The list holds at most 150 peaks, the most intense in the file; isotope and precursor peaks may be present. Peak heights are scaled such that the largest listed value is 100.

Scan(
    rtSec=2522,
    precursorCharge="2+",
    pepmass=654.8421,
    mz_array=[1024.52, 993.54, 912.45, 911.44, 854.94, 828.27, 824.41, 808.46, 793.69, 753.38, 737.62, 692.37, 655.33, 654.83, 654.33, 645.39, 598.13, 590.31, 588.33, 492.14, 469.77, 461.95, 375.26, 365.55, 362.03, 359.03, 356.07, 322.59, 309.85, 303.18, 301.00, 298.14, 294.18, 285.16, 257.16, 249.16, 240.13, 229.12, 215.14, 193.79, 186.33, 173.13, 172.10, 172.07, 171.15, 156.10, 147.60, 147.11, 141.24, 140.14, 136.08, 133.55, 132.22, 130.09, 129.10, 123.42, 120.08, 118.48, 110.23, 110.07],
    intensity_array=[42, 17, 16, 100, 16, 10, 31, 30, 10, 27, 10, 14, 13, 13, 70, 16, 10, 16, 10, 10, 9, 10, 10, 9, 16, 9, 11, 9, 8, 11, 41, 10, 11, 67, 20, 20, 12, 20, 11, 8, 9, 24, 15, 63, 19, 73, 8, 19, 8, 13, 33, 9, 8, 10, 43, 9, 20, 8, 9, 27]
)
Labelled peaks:
| m/z | ion |
|---|---|
| 147.11 | y1 +K |
| 590.31 | y4 +K[+72.0211]DQ |
| 753.38 | y5 +Y |
| 824.41 | y6 +A |
| 911.44 | y7 +S |
| 172.07 | b2 +GN |
| 285.16 | b3 +L |
| 129.10 | y1-18 |
| 130.09 | y1-17 |
| 257.16 | a3 |
| 136.08 | imm. Y |
| 912.45 | y7 13C |
Top candidate: GNLLSAYK[+72.0211]DQK [probable]
Calculated mass: 1307.6721 Da | Measured neutral mass: 1307.670 Da

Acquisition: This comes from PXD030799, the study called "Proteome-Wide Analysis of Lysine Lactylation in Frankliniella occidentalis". Taxonomy: Frankliniella sp. BIOUG14947-G11. Whole thrips ground in liquid nitrogen, urea lysis, TCA precipitation, trypsin digestion, anti-L-lactyllysine antibody immunoaffinity enrichment; nanoLC reversed-phase C18, 60 min gradient, Orbitrap data-dependent MS/MS (HCD). Conditions of this sample: material: whole insect; extract: anti-lactyllysine immunoaffinity enrichment. The proteins underwent trypsin digestion. Mass spectrometer: Q Exactive HF. Fragmentation method: HCD.